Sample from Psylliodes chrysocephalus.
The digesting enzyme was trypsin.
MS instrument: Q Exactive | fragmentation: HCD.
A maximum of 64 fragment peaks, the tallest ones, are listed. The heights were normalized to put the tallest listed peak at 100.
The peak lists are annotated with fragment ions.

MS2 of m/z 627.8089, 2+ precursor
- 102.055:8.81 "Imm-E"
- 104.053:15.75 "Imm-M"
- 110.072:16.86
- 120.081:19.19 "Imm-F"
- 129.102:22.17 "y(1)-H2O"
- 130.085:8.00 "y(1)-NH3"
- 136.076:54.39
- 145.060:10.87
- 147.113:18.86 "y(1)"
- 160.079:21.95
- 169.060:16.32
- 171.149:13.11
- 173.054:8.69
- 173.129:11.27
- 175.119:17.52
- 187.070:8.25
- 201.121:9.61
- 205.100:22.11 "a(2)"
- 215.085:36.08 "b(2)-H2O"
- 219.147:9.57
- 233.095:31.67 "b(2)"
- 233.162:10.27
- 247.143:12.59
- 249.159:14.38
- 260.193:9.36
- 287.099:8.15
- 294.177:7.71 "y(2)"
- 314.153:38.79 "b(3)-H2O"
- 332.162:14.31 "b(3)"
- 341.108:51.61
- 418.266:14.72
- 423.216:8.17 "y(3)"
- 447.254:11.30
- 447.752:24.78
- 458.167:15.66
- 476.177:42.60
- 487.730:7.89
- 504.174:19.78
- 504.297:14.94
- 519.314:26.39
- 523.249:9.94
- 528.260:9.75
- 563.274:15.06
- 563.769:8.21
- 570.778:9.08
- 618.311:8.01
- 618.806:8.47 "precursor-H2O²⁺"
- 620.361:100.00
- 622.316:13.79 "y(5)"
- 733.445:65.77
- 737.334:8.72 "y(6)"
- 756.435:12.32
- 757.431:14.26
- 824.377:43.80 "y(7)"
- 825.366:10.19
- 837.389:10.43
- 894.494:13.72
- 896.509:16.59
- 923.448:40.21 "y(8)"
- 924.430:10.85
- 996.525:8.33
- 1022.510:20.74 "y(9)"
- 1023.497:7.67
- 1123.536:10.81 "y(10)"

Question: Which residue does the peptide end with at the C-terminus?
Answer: It is lysine (K).

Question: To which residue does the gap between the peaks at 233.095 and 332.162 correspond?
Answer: Observed 99.067, residue mass 99.068, matched to valine (V).

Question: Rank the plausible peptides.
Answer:
1) MTVVSDAQEFK	0.90